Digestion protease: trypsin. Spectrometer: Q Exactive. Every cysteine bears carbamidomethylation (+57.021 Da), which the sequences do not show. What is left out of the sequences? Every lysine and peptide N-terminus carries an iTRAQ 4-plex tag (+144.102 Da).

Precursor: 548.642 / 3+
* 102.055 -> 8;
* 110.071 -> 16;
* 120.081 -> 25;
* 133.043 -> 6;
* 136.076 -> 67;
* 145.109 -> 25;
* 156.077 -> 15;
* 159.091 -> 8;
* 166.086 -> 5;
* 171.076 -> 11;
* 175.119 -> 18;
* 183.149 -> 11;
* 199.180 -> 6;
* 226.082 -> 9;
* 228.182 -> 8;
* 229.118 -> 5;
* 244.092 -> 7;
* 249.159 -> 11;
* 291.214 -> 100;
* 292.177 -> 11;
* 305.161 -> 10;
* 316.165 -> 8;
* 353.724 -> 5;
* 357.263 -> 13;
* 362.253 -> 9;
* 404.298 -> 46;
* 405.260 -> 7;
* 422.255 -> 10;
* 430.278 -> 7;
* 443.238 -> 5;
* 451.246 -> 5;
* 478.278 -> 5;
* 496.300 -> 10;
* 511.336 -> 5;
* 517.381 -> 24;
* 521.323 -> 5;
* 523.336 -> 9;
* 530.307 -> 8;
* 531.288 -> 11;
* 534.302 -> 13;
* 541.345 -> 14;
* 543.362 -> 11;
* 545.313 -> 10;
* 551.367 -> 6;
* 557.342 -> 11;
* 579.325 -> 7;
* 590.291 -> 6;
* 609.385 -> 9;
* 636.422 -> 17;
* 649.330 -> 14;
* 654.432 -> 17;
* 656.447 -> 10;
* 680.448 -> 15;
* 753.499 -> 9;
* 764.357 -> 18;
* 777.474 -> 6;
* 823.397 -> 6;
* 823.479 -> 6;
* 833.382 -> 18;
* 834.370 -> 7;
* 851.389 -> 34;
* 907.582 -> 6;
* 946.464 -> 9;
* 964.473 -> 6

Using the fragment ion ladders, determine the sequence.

The neutral mass of the precursor (m/z 548.642, 3+) is 1642.904 Da.

We read the y series from the C-terminus, starting from water plus a proton (19.018):
y1 291.214: +272.196 = K(+144.10)
y2 404.298: +113.084 = L/I
y3 517.381: +113.083 = L/I
y4 680.448: +163.067 = Y
Step from the last y ion to MH+: 963.46 = residues not identified by this step

b series from the N-terminal end, starting value H+ (1.007):
b1 292.177: +291.170 = F with the terminal +144.10
b2 405.260: +113.083 = L/I
b3 534.302: +129.042 = E
b4 649.330: +115.028 = D
b5 764.357: +115.027 = D
b6 851.389: +87.032 = S
b7 964.473: +113.084 = L/I

With a calculated mass of 1642.906 Da, FLEDDSLYLLK is the matched peptide. The steps do not tell L from I, so the letters chosen there are not shown by the ladders.

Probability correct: 0.99
Explained peaks: 102.055 imm E, 120.081 imm F, 136.076 imm Y, 145.109 whole tag, 291.214 y1, 292.177 b1, 404.298 y2, 405.260 b2, 517.381 y3, 534.302 b3, 649.330 b4, 680.448 y4, 764.357 b5, 823.397 a6, 833.382 b6-18, 851.389 b6, 946.464 b7-18, 964.473 b7